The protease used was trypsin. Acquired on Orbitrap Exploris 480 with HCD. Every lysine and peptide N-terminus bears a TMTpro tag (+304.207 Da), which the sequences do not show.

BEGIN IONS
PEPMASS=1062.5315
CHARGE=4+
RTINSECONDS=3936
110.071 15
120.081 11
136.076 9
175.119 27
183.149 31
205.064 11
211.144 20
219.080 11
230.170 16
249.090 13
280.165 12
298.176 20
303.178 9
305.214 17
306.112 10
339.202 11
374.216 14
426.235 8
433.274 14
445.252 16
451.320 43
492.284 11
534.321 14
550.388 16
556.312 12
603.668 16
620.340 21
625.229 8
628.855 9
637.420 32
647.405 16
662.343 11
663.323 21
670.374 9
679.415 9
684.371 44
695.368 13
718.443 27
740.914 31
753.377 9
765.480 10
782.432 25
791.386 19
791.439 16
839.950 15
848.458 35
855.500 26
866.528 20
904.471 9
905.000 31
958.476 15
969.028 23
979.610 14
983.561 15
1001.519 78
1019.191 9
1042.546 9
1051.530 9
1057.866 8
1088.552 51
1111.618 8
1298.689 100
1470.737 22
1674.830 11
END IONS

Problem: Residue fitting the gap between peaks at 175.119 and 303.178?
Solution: That is a gap of 128.059, so it matches glutamine (Q) (residue mass 128.059).

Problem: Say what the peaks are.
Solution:
175.119 → y1 +R
303.178 → y2 +Q
374.216 → y3 +A
445.252 → y4 +A
663.323 → y6 +SM
791.386 → y7 +Q
904.471 → y8 +L
1001.519 → y9 +P
1088.552 → y10 +S
1298.689 → y12 +PL
1470.737 → y14 +GD
1674.830 → y16 +GF
433.274 → b1 +Q
534.321 → b2 +T
647.405 → b3 +I
718.443 → b4 +A
855.500 → b5 +H
983.561 → b6 +Q
492.284 → b6++
1111.618 → b7 +Q
556.312 → b7++
620.340 → b8++ +Q
684.371 → b9++ +Q
740.914 → b10++ +L
791.439 → b11++ +T
848.458 → b12++ +N
905.000 → b13++ +L
969.028 → b14++ +Q
1042.546 → b15++ +M(ox)
782.432 → b11-H2O++
839.950 → b12-NH3++
183.149 → internal PL-CO
205.064 → internal M(ox)G
211.144 → internal PL
219.080 → internal M(ox)A
249.090 → internal TM(ox)
280.165 → internal PLS-H2O
298.176 → internal PLS
306.112 → internal TM(ox)G
339.202 → internal PLQ
426.235 → internal SPLQ
110.071 → immonium H
120.081 → immonium F
305.214 → intact tag

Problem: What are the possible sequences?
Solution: QTIAHQQQQLTNLQM(ox)AAVTM(ox)GFGDPLSPLQSMAAQR
Posterior probability: 99%

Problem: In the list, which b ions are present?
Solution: b1, b2, b3, b4, b5, b6, b7, b8, b9, b10, b11, b12, b13, b14 and b15.

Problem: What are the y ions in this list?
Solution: y1, y2, y3, y4, y6, y7, y8, y9, y10, y12, y14 and y16.

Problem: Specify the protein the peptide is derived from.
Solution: Poly(U)-binding-splicing factor PUF60 (PUF60, Q9UHX1), residues 86 to 121.

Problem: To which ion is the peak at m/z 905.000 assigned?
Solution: You are looking at b13++ at m/z 905.000, which corresponds to the first 13 residues (QTIAHQQQQLTNL), charge 2+.